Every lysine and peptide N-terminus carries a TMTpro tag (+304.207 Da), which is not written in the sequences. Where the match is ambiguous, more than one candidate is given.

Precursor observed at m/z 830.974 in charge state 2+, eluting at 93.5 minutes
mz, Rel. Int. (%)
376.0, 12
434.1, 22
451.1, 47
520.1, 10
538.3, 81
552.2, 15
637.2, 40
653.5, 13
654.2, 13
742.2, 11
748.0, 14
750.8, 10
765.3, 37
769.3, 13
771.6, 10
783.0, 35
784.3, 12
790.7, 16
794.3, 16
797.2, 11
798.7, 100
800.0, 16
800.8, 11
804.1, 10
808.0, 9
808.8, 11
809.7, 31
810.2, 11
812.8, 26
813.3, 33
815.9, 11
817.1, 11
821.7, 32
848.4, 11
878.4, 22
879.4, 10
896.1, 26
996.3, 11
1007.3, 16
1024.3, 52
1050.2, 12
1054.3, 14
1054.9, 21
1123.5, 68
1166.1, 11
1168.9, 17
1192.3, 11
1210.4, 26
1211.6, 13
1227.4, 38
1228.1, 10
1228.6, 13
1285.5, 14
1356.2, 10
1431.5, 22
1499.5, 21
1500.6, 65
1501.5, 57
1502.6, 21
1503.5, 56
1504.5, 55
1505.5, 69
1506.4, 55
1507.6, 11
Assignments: 434.1 is b1 | 451.1 is y1 | 520.1 is y2-H2O | 538.3 is y2 | 637.2 is y3 | 654.2 is b3 | 765.3 is y4 | 783.0 is b4 | 821.7 is p-H2O++ | 878.4 is y5 | 879.4 is y5 isotope | 896.1 is b5 | 1007.3 is y6 or b6-NH3 | 1024.3 is b6 | 1123.5 is b7 | 1192.3 is b8-H2O | 1210.4 is b8 | 1227.4 is y8
Best candidate: EGYELQVSK (confidence 90%); or AGHDIIPDSK (confidence 5%)
Another sequence also explains some of the peaks.
PTMs: only the fixed ones | Chemical formula: C62[13C]14H123N13[15N]4O23 | Calculated monoisotopic mass: 1659.9329 Da | Backbone bonds with an ion: 7 of 8

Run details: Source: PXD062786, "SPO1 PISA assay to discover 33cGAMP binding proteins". Organism(s): Bacillus phage SPO1. The sample: material: phage-infected cell lysate; extract: soluble protein after heat treatment (PISA); multiplexed conditions: buffer control, 3′3′-cGAMP 200 µM, 3′3′-cGG 200 µM; heat gradient 48–58 °C. Proteins were cut into peptides with trypsin. These are CID spectra acquired on Orbitrap Eclipse. MS2 resolution: low (0.5 m/z tolerance).